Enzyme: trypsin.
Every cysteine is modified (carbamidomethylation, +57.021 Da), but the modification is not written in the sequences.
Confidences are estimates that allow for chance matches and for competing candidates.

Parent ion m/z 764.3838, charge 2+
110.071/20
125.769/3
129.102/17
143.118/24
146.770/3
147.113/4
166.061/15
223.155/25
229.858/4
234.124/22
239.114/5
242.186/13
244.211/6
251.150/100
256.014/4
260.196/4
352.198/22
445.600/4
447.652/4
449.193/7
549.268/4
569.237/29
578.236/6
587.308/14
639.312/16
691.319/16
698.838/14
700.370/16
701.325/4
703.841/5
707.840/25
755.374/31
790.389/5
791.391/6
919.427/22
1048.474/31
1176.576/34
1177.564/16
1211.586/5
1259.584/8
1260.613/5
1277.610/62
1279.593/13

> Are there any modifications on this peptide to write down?
None.

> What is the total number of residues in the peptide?
It contains 12 residues.

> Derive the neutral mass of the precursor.
1526.753 Da, calculated as (m/z − 1.00728) × 2.

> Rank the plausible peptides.
LHTKEEVLENCR (very strong)

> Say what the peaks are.
* 110.071 = immonium H
* 223.155 = a_2
* 239.114 = internal HT
* 251.150 = b_2
* 352.198 = b_3
* 449.193 = y_3
* 578.236 = y_4
* 639.312 = y_10++
* 691.319 = y_5
* 698.838 = y_11-H2O++
* 707.840 = y_11++
* 755.374 = p-H2O++
* 790.389 = y_6
* 919.427 = y_7
* 1048.474 = y_8
* 1176.576 = y_9
* 1277.610 = y_10